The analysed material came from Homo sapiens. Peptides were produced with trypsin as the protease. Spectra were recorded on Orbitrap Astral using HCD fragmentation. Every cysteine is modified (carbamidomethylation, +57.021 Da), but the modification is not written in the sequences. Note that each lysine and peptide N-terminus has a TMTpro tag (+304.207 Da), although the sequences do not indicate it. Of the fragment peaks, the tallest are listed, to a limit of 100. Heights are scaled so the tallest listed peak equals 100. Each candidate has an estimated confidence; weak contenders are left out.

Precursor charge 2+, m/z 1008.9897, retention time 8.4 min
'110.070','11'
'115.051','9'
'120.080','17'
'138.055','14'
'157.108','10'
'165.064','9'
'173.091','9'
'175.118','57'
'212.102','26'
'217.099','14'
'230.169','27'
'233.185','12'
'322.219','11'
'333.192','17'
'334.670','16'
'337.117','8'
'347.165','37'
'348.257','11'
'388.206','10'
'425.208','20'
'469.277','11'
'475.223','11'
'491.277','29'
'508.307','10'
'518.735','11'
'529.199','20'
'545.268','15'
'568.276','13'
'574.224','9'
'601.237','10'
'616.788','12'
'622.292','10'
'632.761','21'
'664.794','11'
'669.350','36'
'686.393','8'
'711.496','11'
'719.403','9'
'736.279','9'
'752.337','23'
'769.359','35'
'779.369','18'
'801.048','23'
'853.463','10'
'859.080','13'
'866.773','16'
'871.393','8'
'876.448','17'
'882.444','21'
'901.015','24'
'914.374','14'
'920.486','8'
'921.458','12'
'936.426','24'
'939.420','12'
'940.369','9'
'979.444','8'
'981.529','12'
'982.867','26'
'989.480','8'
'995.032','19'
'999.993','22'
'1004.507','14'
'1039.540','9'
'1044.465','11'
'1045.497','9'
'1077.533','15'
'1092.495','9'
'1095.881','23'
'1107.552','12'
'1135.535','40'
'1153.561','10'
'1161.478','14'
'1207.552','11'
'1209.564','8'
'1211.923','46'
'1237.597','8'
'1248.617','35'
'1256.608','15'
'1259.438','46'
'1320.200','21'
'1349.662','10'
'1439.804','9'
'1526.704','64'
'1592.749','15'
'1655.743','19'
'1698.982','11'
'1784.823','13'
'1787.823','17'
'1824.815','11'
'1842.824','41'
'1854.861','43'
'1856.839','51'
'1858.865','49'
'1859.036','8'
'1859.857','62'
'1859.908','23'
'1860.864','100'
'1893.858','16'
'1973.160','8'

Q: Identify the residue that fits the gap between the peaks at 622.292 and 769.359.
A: The gap equals 147.067 and corresponds to phenylalanine (F), which has a residue mass of 147.068.

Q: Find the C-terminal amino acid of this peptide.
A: Arginine (R).

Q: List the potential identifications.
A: GECQAEGVLFFQGDR, secure, 99%

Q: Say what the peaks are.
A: y(13) at 1526.70, y(1) at 175.12, b(8) at 1135.54, y(3) at 347.17, y(6) at 769.36, b(9) at 1248.62, b(2) at 491.28, y(6)-NH3 at 752.34, precursor-H2O²⁺ at 999.99, y(7) at 882.44, y(14) at 1655.74, b(4) at 779.37, immonium F at 120.08, y(4) at 475.22, y(5) at 622.29, y(1)-H2O at 157.11, b(6) at 979.44

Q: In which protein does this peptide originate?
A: Hemopexin (HPX, P02790), residues 152 to 166.

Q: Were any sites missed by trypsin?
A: It has none.

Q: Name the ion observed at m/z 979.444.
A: m/z 979.444 is identified as b(6), representing the first 6 residues (GECQAE), charge 1+.

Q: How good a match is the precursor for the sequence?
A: theoretical_mz=1008.9921; error=-2.3 ppm.